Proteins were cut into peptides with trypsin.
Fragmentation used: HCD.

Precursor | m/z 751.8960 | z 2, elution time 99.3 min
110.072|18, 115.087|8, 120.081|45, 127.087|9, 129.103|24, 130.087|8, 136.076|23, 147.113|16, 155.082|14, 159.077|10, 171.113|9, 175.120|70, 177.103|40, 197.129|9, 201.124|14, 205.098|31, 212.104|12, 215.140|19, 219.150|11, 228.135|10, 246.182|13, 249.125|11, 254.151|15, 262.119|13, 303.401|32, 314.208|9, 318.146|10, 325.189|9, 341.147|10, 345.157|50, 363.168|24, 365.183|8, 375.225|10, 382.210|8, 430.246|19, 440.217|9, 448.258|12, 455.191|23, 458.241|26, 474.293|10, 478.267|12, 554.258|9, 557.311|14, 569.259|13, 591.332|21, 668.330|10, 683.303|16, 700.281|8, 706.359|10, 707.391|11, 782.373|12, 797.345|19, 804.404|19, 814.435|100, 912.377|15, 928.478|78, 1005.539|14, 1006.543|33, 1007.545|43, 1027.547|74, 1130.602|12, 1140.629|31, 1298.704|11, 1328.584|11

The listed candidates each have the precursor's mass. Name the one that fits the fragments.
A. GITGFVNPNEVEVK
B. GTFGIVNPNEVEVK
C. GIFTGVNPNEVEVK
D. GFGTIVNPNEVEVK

The answer is D.

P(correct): 0.99
Annotated peaks:
imm(F) 120.08
y1-H2O 129.10
y1-NH3 130.09
y1 147.11
int GT 159.08
a2 177.10
int TI-H2O 197.13
b2 205.10
int NP 212.10
int TI 215.14
y2 246.18
b3 262.12
int TIV 314.21
int PNE 341.15
b4-H2O 345.16
b4 363.17
y3 375.23
int PNEV 440.22
int NPNE 455.19
b5-H2O 458.24
y4 474.29
b6-H2O 557.31
int PNEVE 569.26
int PNEVEV 668.33
y7 814.44
y8 928.48
y9 1027.55
y10 1140.63
y12 1298.70